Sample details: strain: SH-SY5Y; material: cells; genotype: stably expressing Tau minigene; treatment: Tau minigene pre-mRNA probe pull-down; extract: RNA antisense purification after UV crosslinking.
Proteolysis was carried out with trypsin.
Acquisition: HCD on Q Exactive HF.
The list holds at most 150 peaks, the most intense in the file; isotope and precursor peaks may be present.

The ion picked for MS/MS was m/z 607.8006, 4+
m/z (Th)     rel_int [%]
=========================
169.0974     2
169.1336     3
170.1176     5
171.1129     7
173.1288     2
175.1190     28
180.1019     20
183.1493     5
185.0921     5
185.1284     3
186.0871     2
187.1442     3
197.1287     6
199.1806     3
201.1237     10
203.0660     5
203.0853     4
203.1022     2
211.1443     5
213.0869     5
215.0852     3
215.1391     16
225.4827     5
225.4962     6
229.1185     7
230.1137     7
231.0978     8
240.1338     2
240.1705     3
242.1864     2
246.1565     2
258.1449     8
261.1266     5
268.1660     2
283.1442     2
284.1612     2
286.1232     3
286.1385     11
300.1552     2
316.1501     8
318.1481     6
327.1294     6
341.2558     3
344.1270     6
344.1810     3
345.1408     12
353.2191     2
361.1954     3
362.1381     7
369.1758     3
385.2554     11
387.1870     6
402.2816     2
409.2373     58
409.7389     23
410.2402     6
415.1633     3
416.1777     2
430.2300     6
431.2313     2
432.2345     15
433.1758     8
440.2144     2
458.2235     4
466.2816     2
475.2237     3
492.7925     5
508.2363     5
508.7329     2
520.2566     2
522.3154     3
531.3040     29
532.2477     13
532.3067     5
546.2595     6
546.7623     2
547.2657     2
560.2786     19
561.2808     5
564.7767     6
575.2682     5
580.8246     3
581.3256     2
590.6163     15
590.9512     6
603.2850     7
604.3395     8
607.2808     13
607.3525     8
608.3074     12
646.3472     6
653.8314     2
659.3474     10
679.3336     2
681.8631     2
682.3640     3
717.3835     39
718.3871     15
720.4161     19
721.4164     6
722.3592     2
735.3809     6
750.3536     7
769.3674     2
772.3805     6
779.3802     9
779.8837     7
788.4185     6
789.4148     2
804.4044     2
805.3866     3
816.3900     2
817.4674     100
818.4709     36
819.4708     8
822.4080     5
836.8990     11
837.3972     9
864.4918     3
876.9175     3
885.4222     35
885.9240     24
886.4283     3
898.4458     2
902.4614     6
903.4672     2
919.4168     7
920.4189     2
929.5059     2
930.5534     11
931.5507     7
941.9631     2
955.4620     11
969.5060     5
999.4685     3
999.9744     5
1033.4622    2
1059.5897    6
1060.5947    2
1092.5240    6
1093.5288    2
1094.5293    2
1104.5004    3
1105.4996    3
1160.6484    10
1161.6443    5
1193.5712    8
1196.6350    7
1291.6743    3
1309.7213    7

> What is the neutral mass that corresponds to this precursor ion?
The neutral mass is 2427.173 Da, from (m/z − 1.00728) × 4.

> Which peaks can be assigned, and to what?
{"175.12": "y(1) +R", "402.28": "y(3) +VK", "604.34": "y(5) +SD", "735.38": "y(6) +M", "898.45": "y(7) +Y", "300.16": "y(7)³⁺", "955.46": "y(8) +G", "1092.52": "y(9) +H", "1193.57": "y(10) +T", "653.83": "y(11)²⁺ +L", "722.36": "y(12)²⁺ +H", "779.38": "y(14)²⁺ +GG", "836.90": "y(15)²⁺ +D", "885.42": "y(16)²⁺ +P", "590.62": "y(16)³⁺", "941.96": "y(17)²⁺ +L", "999.47": "y(18)²⁺ +D", "261.13": "b(2) +IM[Oxidation]", "318.15": "b(3) +G", "546.26": "b(5) +LD", "659.35": "b(6) +L", "385.26": "y(3)-NH3", "876.92": "y(16)-NH3²⁺", "197.13": "b(2)-CH4SO", "286.14": "int(GLD)", "327.13": "int(PDGG)", "430.23": "int(SDVK)", "433.18": "int(M[Oxidation]GLD)", "431.23": "int(SDVK)+i", "547.27": "b(5)+i", "590.95": "y(16)³⁺+i", "779.88": "y(14)²⁺+i", "837.40": "y(15)²⁺+i", "885.92": "y(16)²⁺+i", "886.43": "y(16)²⁺+2i", "999.97": "y(18)²⁺+i", "1093.53": "y(9)+i", "1094.53": "y(9)+2i"}

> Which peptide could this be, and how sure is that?
#1 IM[Oxidation]GLDLPDGGHLTHGYMSDVKR [0.99]

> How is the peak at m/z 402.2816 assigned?
It is y(3) at m/z 402.2816: the last 3 residues (VKR), charge 1+.

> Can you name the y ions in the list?
y1, y3, y5, y6, y7, y8, y9, y10, y11, y12, y14, y15, y16, y17 and y18.

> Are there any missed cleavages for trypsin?
Count: 1. Location: after K21.